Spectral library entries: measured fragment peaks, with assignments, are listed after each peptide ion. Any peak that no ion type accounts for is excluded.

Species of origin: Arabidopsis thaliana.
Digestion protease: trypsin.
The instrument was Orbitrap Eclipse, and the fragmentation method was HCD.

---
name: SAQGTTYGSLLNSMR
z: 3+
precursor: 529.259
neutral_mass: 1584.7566
mass_to_charge: [101.070, 131.081, 136.075, 159.076, 175.118, 259.139, 287.137, 393.191, 490.215, 507.233, 603.289, 620.318, 733.403, 820.419, 877.451]
ab: [24.6, 26.8, 62.3, 14.3, 44.6, 17.2, 10.3, 13.7, 13.0, 100.0, 13.1, 98.2, 25.3, 14.5, 41.5]
ann: ["immonium Q", "a2", "immonium Y", "b2", "y1", "a3", "b3", "y3", "y4-NH3", "y4", "y5-NH3", "y5", "y6", "y7", "y8"]
Posterior probability: 99%